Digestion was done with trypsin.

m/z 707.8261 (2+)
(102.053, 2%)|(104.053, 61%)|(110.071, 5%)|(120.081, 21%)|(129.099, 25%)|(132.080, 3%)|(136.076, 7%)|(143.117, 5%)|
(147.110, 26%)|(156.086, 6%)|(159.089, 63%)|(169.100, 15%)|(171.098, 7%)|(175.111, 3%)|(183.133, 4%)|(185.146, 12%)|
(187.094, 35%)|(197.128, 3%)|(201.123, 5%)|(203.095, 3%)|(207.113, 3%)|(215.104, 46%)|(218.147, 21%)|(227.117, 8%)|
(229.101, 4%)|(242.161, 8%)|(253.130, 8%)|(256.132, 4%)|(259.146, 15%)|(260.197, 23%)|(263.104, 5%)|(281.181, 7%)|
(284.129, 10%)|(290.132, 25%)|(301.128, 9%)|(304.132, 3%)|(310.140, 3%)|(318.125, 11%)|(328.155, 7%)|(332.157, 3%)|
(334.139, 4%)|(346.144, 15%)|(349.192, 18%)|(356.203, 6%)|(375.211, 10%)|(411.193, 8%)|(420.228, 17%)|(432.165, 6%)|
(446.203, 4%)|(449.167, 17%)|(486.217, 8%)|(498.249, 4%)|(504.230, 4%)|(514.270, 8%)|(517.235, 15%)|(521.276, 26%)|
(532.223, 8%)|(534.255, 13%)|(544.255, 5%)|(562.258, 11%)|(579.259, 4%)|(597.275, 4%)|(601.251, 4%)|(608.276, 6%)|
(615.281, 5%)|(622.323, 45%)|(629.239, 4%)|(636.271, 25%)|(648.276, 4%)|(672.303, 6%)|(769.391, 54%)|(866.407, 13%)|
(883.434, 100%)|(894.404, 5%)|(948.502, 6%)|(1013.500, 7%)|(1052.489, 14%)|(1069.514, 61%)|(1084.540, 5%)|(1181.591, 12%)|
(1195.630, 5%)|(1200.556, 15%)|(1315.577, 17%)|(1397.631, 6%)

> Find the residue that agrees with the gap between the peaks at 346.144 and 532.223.
Delta = 186.079; match: tryptophan (W) (residue mass 186.079).

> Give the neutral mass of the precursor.
Neutral mass = 2 × (m/z − 1.00728) = 1413.638 Da.

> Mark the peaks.
| m/z | ion |
|---|---|
| 218.147 | y2+ |
| 349.192 | y3+ |
| 420.228 | y4+ |
| 521.276 | y5+ |
| 622.323 | y6+ |
| 769.391 | y7+ |
| 883.434 | y8+ |
| 1069.514 | y9+ |
| 1200.556 | y10+ |
| 1315.577 | y11+ |
| 215.104 | b2+ |
| 346.144 | b3+ |
| 532.223 | b4+ |
| 201.123 | y2-NH3+ |
| 866.407 | y8-NH3+ |
| 1052.489 | y9-NH3+ |
| 629.239 | b5-NH3+ |
| 504.230 | a4+ |
| 290.132 | int. MW-CO |
| 301.128 | int. WN |
| 304.132 | int. TAM |
| 318.125 | int. MW |
| 104.053 | imm M |
| 120.081 | imm F |

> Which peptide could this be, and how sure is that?
VDMWNFTTAMAK - 99%